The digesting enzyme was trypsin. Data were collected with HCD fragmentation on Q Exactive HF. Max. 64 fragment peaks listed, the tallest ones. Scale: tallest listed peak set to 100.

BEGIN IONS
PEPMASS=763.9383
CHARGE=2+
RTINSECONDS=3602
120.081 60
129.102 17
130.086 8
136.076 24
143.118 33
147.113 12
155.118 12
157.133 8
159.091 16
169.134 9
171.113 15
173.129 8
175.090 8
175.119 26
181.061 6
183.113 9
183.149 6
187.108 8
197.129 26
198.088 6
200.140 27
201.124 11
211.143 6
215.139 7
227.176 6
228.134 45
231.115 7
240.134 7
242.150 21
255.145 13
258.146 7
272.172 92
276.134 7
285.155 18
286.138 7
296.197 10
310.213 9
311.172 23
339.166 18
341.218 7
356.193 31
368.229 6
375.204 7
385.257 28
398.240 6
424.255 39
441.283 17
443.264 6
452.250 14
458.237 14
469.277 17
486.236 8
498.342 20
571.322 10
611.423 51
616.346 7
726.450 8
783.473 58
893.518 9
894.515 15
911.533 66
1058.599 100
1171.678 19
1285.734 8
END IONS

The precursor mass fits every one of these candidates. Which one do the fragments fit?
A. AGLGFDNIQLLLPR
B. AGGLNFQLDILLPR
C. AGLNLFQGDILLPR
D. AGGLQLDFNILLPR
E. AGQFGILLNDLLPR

Candidate C: AGLNLFQGDILLPR. How many b and y ions does each candidate match? 7 for A, 6 for B, 15 for C, 5 for D and 4 for E.

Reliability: 0.99
What each peak is: y9 at 1058.599 | y2 at 272.172 | y8 at 911.533 | immonium F at 120.081 | y7 at 783.473 | y5 at 611.423 | internal-LN at 228.134 | internal-GL-CO at 143.118 | b4 at 356.193 | y3 at 385.257 | internal-LN-CO at 200.140 | y1 at 175.119 | b3 at 242.150 | y4 at 498.342 | y10 at 1171.678 | b4-NH3 at 339.166 | internal-GLN at 285.155 | b5 at 469.277 | a5 at 441.283 | internal-GL at 171.113 | b5-NH3 at 452.250 | y2-NH3 at 255.145 | y8-H2O at 893.518 | y6 at 726.450 | y11 at 1285.734 | internal-FQ at 276.134 | internal-GDI at 286.138 | internal-NLF at 375.204 | b6 at 616.346 | internal-LNL at 341.218 | internal-LP-CO at 183.149 | y3-NH3 at 368.229 | internal-GLNL at 398.240 | internal-IL at 227.176 | internal-LP at 211.143